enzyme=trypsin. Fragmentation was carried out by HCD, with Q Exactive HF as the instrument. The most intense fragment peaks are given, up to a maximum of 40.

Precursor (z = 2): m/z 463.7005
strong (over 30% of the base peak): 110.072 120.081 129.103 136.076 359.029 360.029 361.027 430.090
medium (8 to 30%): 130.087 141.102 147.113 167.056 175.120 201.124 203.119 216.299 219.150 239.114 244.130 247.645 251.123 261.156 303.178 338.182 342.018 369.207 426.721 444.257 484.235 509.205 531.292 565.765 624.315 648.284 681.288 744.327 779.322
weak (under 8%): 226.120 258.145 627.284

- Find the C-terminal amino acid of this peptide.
  Lysine, K.

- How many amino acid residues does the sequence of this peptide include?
  The peptide has 7 residues.

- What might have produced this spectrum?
  FMEEENK (confidence 0.98)

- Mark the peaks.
  imm(F) = 120.08; y1-H2O = 129.10; y1-NH3 = 130.09; y1 = 147.11; y2-NH3 = 244.13; a2 = 251.12; y2 = 261.16; y5 = 648.28; y6 = 779.32